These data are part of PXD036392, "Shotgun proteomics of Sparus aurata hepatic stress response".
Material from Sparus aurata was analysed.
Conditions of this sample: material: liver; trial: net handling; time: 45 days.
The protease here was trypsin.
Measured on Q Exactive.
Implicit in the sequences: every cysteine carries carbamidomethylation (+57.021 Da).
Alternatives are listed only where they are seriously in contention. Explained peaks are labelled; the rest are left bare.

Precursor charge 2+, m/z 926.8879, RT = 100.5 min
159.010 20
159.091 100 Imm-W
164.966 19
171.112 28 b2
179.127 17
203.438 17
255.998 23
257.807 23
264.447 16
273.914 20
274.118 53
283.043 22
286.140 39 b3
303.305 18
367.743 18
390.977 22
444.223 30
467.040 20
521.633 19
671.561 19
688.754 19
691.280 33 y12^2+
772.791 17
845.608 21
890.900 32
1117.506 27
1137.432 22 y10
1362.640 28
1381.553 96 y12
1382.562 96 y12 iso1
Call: AVDWPFEEDDSGCPTK (fairly confident)
Mods: only the fixed ones | Chemical formula: C80H113N19O30S | Error: -0.5 ppm | Explained intensity: 44% | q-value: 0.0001 | Protein match: Multifunctional protein CAD (CAD, A0A671UBA5) | Location: 1374-1389 | Taxon: Sparus aurata | Residues the ladder does not order: A1-V2, P5-F6, E7-K16